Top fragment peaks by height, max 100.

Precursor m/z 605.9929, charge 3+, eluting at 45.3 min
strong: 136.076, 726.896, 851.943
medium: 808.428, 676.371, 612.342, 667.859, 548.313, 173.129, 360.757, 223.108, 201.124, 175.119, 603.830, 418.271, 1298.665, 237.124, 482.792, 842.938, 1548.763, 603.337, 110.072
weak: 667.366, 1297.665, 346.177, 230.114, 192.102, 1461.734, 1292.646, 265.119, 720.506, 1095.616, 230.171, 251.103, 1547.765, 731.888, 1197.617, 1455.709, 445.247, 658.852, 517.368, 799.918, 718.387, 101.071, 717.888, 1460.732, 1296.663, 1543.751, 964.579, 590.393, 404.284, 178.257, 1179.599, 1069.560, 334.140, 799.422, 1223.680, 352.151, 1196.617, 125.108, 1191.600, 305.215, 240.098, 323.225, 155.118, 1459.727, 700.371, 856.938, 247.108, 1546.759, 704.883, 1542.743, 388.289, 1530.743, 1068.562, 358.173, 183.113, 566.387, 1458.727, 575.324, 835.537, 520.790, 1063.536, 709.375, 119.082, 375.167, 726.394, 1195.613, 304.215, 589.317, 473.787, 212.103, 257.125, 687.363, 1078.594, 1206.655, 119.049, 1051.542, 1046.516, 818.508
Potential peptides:
  LSYTQQMEDLK(tmtpro)R, probability 99%
Formula: C72[13C]7H131N19[15N]2O25S
Calculated monoisotopic mass: 1814.9521 Da
Intensity explained: 76%
Bonds covered: 11 of 11
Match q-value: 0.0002
Organism: Mus musculus
Precursor neutral mass: 1814.957 Da
Assignments: 101.071 -> imm Q, 136.076 -> imm Y, 173.129 -> a2, 175.119 -> y1, 183.113 -> b2-H2O, 201.124 -> b2, 212.103 -> int TQ-H2O, 223.108 -> int SY-CO, 230.114 -> int TQ, 237.124 -> int YT-CO, 247.108 -> int YT-H2O, 251.103 -> int SY, 257.125 -> int QQ, 265.119 -> int YT, 304.215 -> y2^2, 305.215 -> cleaved tag, 334.140 -> int SYT-H2O, 346.177 -> b3-H2O, 352.151 -> int SYT, 358.173 -> int TQQ, 360.757 -> y3^2, 418.271 -> y4^2, 473.787 -> y5-H2O^2, 482.792 -> y5^2, 548.313 -> y6^2, 590.393 -> y2-NH3, 603.337 -> y7-H2O^2, 603.830 -> y7-NH3^2, 612.342 -> y7^2, 667.366 -> y8-H2O^2, 667.859 -> y8-NH3^2, 676.371 -> y8^2, 717.888 -> y9-H2O^2, 718.387 -> y9-NH3^2, 720.506 -> y3, 726.896 -> y9^2, 799.422 -> y10-H2O^2, 799.918 -> y10-NH3^2, 808.428 -> y10^2, 818.508 -> y4-NH3, 835.537 -> y4, 842.938 -> y11-H2O^2, 851.943 -> y11^2, 964.579 -> y5, 1078.594 -> y6-NH3, 1095.616 -> y6, 1206.655 -> y7-NH3, 1223.680 -> y7

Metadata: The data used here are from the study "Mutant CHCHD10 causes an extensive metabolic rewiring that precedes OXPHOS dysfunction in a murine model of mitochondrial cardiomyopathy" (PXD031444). Organism of origin: Mus musculus. Sample conditions: material: heart. Enzyme used for proteolysis: trypsin. How were the spectra acquired? On Orbitrap Fusion Lumos, using HCD.